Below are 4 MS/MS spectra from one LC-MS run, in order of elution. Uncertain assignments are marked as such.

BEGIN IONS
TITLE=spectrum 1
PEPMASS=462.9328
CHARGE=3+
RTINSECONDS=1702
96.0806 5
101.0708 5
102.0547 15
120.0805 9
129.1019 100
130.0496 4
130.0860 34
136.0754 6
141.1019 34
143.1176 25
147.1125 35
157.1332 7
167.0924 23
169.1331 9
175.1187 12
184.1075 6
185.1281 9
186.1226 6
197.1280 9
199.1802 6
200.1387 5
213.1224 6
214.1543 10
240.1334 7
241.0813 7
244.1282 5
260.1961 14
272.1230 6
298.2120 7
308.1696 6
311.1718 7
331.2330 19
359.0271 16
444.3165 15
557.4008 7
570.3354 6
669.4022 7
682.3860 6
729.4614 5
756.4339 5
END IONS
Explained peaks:
102.0547	imm(E)
129.1019	y1-H2O
130.0860	y1-NH3
147.1125	y1
186.1226	b1
260.1961	y2
298.2120	LIA internal
331.2330	y3
444.3165	y4
557.4008	y5
Proposed peptides:
- [Carbamidomethyl]-KKEEEELIALK	0.70

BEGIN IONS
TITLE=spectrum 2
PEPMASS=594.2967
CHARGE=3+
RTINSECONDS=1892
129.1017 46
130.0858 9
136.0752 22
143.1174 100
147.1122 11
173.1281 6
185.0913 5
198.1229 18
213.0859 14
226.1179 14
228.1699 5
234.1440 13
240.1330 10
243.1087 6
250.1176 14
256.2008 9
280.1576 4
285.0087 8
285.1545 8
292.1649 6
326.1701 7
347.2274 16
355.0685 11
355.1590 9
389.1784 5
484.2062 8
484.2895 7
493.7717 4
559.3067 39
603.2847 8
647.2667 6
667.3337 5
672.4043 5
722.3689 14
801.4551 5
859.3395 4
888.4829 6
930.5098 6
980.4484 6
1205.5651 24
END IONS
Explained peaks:
129.1017	y1-H2O
130.0858	y1-NH3
136.0752	imm(Y)
143.1174	a1
147.1122	y1
185.0913	PD-CO internal
198.1229	PQ-CO internal
213.0859	PD internal
226.1179	PQ internal
234.1440	y2
280.1576	y5++
285.1545	b2
292.1649	YK internal
326.1701	PDL internal
347.2274	y3
355.1590	PQE internal
559.3067	y5
603.2847	y10++
647.2667	PQEEY internal
667.3337	y11++
722.3689	y6
980.4484	y8
1205.5651	y10
Proposed peptides:
- [Carbamidomethyl]-LNYKPQEEYPDLSK	0.70

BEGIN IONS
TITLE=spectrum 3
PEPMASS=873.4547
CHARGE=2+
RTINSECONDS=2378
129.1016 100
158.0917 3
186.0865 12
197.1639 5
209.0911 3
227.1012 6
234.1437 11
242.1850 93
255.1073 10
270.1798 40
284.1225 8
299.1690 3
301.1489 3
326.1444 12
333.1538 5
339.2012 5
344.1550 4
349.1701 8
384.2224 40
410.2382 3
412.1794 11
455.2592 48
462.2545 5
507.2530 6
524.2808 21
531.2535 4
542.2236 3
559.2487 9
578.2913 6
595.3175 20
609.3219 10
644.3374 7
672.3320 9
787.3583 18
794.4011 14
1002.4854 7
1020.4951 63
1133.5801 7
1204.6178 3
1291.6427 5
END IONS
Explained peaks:
129.1016	a1
158.0917	NA-CO internal
186.0865	NA internal
209.0911	PE-H2O internal
227.1012	PE internal
234.1437	y2
242.1850	a2
270.1798	b2
284.1225	PEG internal
299.1690	LNA internal
333.1538	GQF internal
344.1550	NASA internal
349.1701	y3
384.2224	b3
412.1794	PEGQ internal
455.2592	b4
462.2545	y4
524.2808	b5-H2O
559.2487	PEGQF internal
595.3175	b6-H2O
609.3219	y5
672.3320	PEGQFI internal
794.4011	y7
1002.4854	y9-H2O
1020.4951	y9
1133.5801	y10
1204.6178	y11
1291.6427	y12
Proposed peptides:
- [Carbamidomethyl]-VLNASAIPEGQFIDSK	0.75

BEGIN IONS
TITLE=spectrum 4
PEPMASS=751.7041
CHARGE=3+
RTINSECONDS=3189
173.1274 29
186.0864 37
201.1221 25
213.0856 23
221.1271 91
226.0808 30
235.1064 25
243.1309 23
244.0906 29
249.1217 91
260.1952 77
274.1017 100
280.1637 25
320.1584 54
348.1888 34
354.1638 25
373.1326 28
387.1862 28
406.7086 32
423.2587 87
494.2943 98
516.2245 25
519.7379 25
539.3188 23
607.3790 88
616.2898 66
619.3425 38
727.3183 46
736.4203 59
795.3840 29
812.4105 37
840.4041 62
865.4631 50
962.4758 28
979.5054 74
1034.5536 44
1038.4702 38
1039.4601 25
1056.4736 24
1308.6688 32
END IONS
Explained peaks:
260.1952	y2
274.1017	b2
348.1888	LAY internal
373.1326	NEE internal
387.1862	b3
423.2587	y3
494.2943	y4
516.2245	b4
607.3790	y5
727.3183	b6-CH4SO
736.4203	y6
840.4041	b7-CH4SO
865.4631	y7
962.4758	y8-NH3
979.5054	y8
Proposed peptides:
- [Carbamidomethyl]-TDLEM[Oxidation]QIEQLNEELAYLK	0.65
- TD[Carbamidomethyl]LEM[Oxidation]QIEQLNEELAYLK	0.05
Too few site-determining ions to place the modification firmly.

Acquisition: Runs compare knockout and wild-type samples across two acquisition batches. The later batch pairs liver and lung samples from individual knockout and wild-type animals; the earlier batch splits samples into H and L groups. Sample details: genotype: wild type. Enzyme: trypsin. Fragmentation mode: HCD.